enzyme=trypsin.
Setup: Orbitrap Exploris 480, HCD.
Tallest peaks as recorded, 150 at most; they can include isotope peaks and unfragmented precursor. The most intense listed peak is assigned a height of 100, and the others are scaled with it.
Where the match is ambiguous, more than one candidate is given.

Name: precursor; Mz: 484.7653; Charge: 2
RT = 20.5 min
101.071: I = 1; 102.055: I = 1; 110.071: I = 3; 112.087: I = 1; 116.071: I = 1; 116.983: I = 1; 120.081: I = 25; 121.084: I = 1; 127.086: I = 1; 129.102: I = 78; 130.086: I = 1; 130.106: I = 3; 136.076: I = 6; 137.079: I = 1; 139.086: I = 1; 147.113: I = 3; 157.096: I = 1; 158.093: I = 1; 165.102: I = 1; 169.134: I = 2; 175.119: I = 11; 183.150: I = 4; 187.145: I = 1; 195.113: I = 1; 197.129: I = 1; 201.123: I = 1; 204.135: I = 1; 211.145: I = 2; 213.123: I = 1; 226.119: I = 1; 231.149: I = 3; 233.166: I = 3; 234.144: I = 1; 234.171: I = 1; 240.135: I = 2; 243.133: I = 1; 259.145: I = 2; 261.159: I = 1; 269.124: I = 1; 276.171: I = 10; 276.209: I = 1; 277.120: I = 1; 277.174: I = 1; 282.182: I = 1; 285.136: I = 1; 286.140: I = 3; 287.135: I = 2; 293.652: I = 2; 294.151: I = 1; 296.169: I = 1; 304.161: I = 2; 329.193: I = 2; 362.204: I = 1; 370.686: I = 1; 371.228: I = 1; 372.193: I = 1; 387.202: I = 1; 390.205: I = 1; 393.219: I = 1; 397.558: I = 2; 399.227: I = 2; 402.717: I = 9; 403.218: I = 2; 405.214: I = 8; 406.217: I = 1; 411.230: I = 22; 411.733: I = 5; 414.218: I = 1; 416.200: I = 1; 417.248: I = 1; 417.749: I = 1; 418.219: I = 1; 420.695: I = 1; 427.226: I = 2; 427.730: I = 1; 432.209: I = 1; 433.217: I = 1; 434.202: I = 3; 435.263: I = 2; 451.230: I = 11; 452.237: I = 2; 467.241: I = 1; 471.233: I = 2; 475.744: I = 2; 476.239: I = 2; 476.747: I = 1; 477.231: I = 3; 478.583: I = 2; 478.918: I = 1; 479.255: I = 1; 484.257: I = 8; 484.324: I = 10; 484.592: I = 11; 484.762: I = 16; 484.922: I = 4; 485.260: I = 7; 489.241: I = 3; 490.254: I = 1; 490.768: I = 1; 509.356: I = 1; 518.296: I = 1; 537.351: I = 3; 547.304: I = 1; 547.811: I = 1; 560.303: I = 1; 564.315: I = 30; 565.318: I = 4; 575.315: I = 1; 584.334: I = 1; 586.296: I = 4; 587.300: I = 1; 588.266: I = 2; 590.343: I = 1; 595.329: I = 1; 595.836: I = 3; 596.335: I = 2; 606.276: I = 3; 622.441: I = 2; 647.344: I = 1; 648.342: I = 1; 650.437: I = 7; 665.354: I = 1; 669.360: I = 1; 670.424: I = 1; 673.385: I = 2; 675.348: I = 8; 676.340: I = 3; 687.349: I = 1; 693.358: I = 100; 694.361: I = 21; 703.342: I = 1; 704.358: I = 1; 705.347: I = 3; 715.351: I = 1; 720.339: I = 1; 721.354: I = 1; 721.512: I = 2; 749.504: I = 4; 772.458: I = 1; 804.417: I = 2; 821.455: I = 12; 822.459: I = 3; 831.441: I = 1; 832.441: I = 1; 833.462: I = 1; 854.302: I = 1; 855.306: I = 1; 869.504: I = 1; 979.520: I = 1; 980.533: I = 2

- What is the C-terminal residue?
  Arginine (R)

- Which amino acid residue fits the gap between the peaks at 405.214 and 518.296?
  Delta = 113.082; match: leucine or isoleucine (L/I) (residue mass 113.084).

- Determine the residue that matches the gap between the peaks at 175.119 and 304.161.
  The difference is 129.042, which corresponds to glutamate (E), residue mass 129.043.

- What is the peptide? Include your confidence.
  FKELFER [confident]

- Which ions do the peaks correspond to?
  102.055 Imm-E; 112.087 Imm-R-NH3; 120.081 Imm-F; 121.084 Imm-F 13C; 158.093 y1-NH3; 175.119 y1; 233.166 LF-CO internal; 234.171 LF-CO internal 13C; 243.133 EL internal; 259.145 b2-NH3; 261.159 LF internal; 276.171 b2; 277.120 FE internal; 277.174 b2 13C; 287.135 y2-NH3; 304.161 y2; 371.228 KEL internal; 372.193 ELF-H2O internal; 387.202 b3-H2O; 390.205 ELF internal; 402.717 y6-NH3 2+; 403.218 y6-NH3 2+ 13C; 405.214 b3; 406.217 b3 13C; 411.230 y6 2+; 411.733 y6 2+ 13C; 433.217 y3-H2O; 434.202 y3-NH3; 451.230 y3; 452.237 y3 13C; 484.762 precursor 2+; 485.260 precursor 2+ 13C; 518.296 b4; 564.315 y4; 565.318 y4 13C; 675.348 y5-H2O; 693.358 y5; 694.361 y5 13C; 821.455 y6; 822.459 y6 13C
Another precursor seems to contribute: AVRPLIVVENGASK, charge 3, m/z 484.96; its peaks: 147.113 y1; 234.144 y2; 362.204 y4; 537.351 b5; 650.437 b6; 704.358 y7; 749.504 b7